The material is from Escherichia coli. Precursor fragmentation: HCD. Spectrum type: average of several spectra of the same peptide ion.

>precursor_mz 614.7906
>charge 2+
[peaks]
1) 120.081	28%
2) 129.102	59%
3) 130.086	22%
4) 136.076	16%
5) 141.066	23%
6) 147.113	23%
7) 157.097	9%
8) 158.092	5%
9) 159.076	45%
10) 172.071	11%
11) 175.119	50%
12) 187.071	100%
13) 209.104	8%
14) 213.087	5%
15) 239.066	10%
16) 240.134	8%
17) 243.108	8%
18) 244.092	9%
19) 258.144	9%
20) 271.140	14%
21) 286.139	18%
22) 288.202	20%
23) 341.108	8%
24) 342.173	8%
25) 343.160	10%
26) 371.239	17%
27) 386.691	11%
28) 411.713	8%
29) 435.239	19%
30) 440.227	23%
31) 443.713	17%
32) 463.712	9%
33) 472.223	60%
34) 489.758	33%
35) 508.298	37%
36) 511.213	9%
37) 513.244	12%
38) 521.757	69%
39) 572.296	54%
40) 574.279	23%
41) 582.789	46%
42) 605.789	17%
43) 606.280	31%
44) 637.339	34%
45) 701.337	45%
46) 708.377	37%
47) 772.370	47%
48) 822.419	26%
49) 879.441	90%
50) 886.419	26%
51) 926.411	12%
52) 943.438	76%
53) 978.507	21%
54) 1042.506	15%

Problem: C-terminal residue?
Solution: R (arginine).

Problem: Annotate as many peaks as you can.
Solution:
175.12 y(1)+ +R
288.20 y(2)+ +L
435.24 y(3)+ +M[Oxidation]
572.30 y(4)+ +H
701.34 y(5)+ +E
772.37 y(6)+ +A
386.69 y(6)++
886.42 y(7)+ +N
443.71 y(7)++
943.44 y(8)+ +G
472.22 y(8)++
1042.51 y(9)+ +V
521.76 y(9)++
187.07 b(2)+ +GE
286.14 b(3)+ +V
343.16 b(4)+ +G
158.09 y(1)-NH3+
371.24 y(3)-CH4SO+
508.30 y(4)-CH4SO+
637.34 y(5)-CH4SO+
708.38 y(6)-CH4SO+
822.42 y(7)-CH4SO+
411.71 y(7)-CH4SO++
879.44 y(8)-CH4SO+
926.41 y(8)-NH3+
440.23 y(8)-CH4SO++
463.71 y(8)-NH3++
978.51 y(9)-CH4SO+
489.76 y(9)-CH4SO++
513.24 y(9)-NH3++
511.21 b(6)-NH3+
159.08 a(2)+
258.14 a(3)+
582.79 p-CH4SO++
605.79 p-H2O++
606.28 p-NH3++
129.10 internal VG-CO
157.10 internal VG
172.07 internal GN
243.11 internal GNA
271.14 internal VGN
342.17 internal VGNA

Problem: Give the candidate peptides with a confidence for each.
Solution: GEVGNAEHM[Oxidation]LR
Match confidence: secure
Close rivals: n/a

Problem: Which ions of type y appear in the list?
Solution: y1, y2, y3, y4, y5, y6, y7, y8 and y9.

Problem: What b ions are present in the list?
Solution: b2, b3 and b4.